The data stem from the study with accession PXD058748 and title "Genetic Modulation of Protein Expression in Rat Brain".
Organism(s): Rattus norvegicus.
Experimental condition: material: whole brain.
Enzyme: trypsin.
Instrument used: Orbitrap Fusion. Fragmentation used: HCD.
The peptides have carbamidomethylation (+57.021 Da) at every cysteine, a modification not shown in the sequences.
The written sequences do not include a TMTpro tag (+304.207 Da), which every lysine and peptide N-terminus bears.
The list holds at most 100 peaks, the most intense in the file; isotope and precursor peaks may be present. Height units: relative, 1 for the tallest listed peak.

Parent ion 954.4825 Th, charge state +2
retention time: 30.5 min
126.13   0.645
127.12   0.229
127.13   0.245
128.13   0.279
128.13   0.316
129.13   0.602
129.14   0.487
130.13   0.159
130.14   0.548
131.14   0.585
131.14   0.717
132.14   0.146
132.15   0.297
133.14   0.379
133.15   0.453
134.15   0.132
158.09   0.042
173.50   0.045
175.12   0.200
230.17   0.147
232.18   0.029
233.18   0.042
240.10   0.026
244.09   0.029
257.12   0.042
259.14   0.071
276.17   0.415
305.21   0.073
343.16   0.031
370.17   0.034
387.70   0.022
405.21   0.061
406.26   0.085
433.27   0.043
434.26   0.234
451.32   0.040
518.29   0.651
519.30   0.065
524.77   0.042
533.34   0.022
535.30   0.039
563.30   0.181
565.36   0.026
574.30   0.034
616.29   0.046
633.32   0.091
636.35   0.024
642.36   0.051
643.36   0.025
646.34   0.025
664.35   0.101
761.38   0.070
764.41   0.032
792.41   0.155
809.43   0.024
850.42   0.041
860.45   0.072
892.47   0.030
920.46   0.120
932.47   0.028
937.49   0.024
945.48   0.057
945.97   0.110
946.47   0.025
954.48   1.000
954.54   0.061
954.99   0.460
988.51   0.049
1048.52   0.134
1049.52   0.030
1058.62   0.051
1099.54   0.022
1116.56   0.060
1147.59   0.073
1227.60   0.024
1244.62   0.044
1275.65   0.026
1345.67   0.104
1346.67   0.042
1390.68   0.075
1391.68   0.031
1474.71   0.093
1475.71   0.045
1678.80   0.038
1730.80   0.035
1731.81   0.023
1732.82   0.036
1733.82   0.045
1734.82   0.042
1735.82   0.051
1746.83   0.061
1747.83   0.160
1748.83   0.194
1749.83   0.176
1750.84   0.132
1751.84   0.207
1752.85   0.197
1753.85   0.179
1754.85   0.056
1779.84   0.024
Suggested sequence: EETQQQVQDLETR (prob. 99%)
Modified residues: only the fixed ones
Chemical formula: C72[13C]7H131N21[15N]2O31
Precursor error: -2.7 ppm
Backbone bonds with an ion: 12 of 12
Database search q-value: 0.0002
Protein: Homer protein homolog 3 (Homer3, Q9Z2X5)
Residues: 288-300
Neutral mass: 1906.950 Da
Order taken from the database: none
Fragment ions:
m/z 175.12: y1
m/z 276.17: y2
m/z 405.21: y3
m/z 518.29: y4
m/z 633.32: y5
m/z 761.38: y6
m/z 860.45: y7
m/z 988.51: y8
m/z 1116.56: y9
m/z 1244.62: y10
m/z 1345.67: y11
m/z 1474.71: y12
m/z 434.26: b1
m/z 563.30: b2
m/z 664.35: b3
m/z 792.41: b4
m/z 920.46: b5
m/z 1048.52: b6
m/z 1147.59: b7
m/z 1275.65: b8
m/z 1390.68: b9
m/z 158.09: y1-NH3
m/z 259.14: y2-NH3
m/z 616.29: y5-NH3
m/z 1099.54: y9-NH3
m/z 1227.60: y10-NH3
m/z 646.34: b3-H2O
m/z 406.26: a1
m/z 535.30: a2
m/z 636.35: a3
m/z 764.41: a4
m/z 892.47: a5
m/z 945.48: precursor-H2O++
m/z 945.97: precursor-NH3++
m/z 954.48: precursor++
m/z 244.09: internal-QD
m/z 257.12: internal-QQ
m/z 343.16: internal-VQD
m/z 305.21: intact tag
m/z 126.13: tag reporter
m/z 127.12: tag reporter
m/z 127.13: tag reporter
m/z 128.13: tag reporter
m/z 128.13: tag reporter
m/z 129.13: tag reporter
m/z 129.14: tag reporter
m/z 130.13: tag reporter
m/z 130.14: tag reporter
m/z 131.14: tag reporter
m/z 131.14: tag reporter
m/z 132.14: tag reporter
m/z 132.15: tag reporter
m/z 133.14: tag reporter
m/z 133.15: tag reporter
m/z 134.15: tag reporter
m/z 519.30: y4 isotope
m/z 946.47: precursor-NH3++ isotope
m/z 954.99: precursor++ isotope
m/z 1049.52: b6 isotope
m/z 1346.67: y11 isotope
m/z 1391.68: b9 isotope
m/z 1475.71: y12 isotope